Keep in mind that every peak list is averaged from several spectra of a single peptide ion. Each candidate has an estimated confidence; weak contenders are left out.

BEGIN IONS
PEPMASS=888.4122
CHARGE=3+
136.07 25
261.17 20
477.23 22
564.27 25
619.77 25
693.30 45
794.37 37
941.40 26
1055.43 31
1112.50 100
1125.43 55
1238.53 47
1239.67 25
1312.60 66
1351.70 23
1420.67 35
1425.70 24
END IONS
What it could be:
1) Q(-17.03)NHYQELNDILSLGNFTESTDGGK	very likely
Mods: cyclisation to pyroglutamate on Q1
Monoisotopic mass: 2662.2147 Da
Bond coverage: 11 of 23
Source protein: Gamma-aminobutyric acid type B receptor subunit 2 (Gabbr2, O88871)
Species: Rattus norvegicus
Order not fixed by the main ion series: Q1-D9, S12-L13, T20-D21, G22-K24
Identified fragments:
136.07: Y immonium
261.17: y3
477.23: y5
564.27: y6
619.77: b10++
693.30: y7
794.37: y8
941.40: y9
1055.43: y10
1112.50: y11
1125.43: b9
1238.53: b10
1239.67: b10 M+1
1312.60: y13
1351.70: b11
1420.67: b12-H2O
1425.70: y14

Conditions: Biological source: Rattus norvegicus. MS2 fragmentation method: CID. Expect fragment mass errors of up to 0.5 m/z.